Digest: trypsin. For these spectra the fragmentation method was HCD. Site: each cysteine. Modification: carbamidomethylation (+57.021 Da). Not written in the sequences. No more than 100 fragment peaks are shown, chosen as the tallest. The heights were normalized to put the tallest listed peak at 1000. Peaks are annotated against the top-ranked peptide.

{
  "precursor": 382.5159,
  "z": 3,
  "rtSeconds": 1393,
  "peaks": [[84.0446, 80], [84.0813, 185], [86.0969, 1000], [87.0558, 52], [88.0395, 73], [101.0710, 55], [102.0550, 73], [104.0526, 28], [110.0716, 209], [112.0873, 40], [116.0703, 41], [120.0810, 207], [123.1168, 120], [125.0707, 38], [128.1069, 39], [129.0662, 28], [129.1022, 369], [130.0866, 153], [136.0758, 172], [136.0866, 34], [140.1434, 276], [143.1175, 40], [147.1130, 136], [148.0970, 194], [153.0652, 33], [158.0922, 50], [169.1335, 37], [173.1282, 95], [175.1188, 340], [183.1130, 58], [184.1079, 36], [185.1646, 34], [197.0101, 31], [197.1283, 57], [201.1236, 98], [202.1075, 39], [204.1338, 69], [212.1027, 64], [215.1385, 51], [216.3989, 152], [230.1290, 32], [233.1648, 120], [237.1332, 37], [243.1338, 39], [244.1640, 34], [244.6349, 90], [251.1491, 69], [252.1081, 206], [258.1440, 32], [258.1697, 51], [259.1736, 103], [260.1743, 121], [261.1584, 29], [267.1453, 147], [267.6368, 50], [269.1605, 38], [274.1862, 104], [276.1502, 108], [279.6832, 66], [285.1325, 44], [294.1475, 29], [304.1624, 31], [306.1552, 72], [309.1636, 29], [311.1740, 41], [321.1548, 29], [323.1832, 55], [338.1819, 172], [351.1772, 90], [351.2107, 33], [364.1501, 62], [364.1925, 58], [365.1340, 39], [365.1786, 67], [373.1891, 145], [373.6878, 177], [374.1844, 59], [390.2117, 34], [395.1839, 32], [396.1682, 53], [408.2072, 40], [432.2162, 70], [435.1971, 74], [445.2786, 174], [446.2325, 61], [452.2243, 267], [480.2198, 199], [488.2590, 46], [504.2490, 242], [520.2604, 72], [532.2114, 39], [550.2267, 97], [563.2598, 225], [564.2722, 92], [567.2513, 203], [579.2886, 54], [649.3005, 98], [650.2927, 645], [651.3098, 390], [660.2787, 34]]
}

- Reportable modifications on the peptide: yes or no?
  No, none to report.

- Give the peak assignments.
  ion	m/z
immonium E-H2O	84.0446
a2	87.0558
immonium D	88.0395
immonium E	102.0550
immonium H	110.0716
immonium R-NH3	112.0873
immonium Y	136.0758
y1-NH3	158.0922
y1	175.1188
b3	252.1081
y2-NH3	321.1548
a4	323.1832
y2	338.1819
b4	351.1772
b8-NH3++	396.1682
y3-NH3	435.1971
y3	452.2243
b5	480.2198
y4-NH3	550.2267
y4	567.2513
b6	579.2886

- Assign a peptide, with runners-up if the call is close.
  GGHVEVDNYR (prob. 0.99)

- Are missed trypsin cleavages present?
  None.